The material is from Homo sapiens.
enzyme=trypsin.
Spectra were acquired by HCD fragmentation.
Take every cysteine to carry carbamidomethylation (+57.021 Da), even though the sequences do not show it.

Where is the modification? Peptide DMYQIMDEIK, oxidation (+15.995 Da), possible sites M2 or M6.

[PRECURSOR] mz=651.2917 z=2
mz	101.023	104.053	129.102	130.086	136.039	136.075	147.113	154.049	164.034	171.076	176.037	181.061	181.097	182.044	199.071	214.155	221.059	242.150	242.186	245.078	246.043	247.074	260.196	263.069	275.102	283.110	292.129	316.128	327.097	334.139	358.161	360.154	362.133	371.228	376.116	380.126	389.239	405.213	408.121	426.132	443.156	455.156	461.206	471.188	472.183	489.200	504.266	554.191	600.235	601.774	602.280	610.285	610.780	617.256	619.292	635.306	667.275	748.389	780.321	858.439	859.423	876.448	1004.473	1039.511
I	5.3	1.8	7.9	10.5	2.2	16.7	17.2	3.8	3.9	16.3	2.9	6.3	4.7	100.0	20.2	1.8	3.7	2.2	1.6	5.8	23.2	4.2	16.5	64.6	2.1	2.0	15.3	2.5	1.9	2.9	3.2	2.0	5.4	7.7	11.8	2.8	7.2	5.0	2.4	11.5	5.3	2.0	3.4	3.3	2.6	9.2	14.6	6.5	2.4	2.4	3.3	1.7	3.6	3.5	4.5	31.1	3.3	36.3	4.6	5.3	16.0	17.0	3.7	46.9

DM(+15.99)YQIMDEIK, with M2 as the site. A fit to b(2) at 263.069, y(6) at 748.389 and y(8) at 1039.511 is obtained with M2 and not with M6.

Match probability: 99%
Assigned peaks: 263.069 (b(2)), 1039.511 (y(8)), 748.389 (y(6)), 635.306 (y(5)), 199.071 (b(2)-CH4SO), 147.113 (y(1)), 876.448 (y(7)), 136.075 (imm. Y), 260.196 (y(2)), 859.423 (y(7)-NH3), 292.129 (internal YQ), 504.266 (y(4)), 376.116 (internal MDE), 426.132 (b(3)), 130.086 (y(1)-NH3), 489.200 (internal IMDE), 129.102 (y(1)-H2O), 371.228 (y(3)-H2O), 389.239 (y(3)), 554.191 (b(4)), 245.078 (internal DE), 362.133 (b(3)-CH4SO), 858.439 (y(7)-H2O), 405.213 (internal YQI), 619.292 (precursor-CH4SO++), 247.074 (internal MD), 667.275 (b(5)), 358.161 (internal DEI), 408.121 (b(3)-H2O), 242.150 (internal QI), 104.053 (imm. M), 214.155 (internal QI-CO), 242.186 (y(2)-H2O)